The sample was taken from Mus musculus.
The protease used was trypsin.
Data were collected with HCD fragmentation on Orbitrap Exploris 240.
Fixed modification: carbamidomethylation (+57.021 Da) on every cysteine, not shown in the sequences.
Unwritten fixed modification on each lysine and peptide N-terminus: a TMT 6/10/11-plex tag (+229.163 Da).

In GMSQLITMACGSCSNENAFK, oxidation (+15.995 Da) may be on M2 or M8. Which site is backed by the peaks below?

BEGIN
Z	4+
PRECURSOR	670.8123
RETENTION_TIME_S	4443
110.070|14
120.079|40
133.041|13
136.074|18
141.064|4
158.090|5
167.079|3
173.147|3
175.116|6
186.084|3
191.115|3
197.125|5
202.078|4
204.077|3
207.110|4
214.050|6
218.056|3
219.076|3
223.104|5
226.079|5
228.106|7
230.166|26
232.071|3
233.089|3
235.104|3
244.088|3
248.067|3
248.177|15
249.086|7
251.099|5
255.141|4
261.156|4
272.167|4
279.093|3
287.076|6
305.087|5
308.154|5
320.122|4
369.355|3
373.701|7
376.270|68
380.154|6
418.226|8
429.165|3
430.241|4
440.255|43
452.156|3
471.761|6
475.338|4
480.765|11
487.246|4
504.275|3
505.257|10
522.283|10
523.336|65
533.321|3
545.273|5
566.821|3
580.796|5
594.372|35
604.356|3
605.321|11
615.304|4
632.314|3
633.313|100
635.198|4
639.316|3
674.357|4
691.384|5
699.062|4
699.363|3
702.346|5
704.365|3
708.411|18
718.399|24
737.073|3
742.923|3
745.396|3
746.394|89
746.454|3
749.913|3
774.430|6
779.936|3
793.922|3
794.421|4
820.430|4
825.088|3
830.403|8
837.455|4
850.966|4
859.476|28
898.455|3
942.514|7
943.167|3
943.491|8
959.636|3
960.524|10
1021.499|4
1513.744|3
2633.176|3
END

The peptide is GMSQLITM[+15.9949]ACGSCSNENAFK, with the modification on M8. b4 at 633.313, b5 at 746.394 and b6 at 859.476 can be matched with the modification on M8, but not with it on M2.

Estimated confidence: confident
Fragment ions: F immonium = 120.079; C(cam) immonium = 133.041; internal NA-CO = 158.090; internal NA = 186.084; internal SN = 202.078; internal AC-CO = 204.077; internal CG = 218.056; internal MS = 219.076; internal NE-H2O = 226.079; cleaved tag = 230.166; internal AC = 232.071; internal NE = 244.088; internal SC = 248.067; internal TM[+15.9949] = 249.086; internal CGS-H2O = 287.076; internal CGS = 305.087; internal TM[+15.9949]A = 320.122; y1 = 376.270; b2 = 418.226; internal NENA = 429.165; b3-H2O = 487.246; b3 = 505.257; y2 = 523.336; y3 = 594.372; a4 = 605.321; b4-H2O = 615.304; b4 = 633.313; y4-NH3 = 691.384; y4 = 708.411; a5 = 718.399; b5 = 746.394; y5-NH3 = 820.430; y5 = 837.455; b6 = 859.476; b7-H2O = 942.514; b7-NH3 = 943.491; b7 = 960.524; y7-NH3 = 1021.499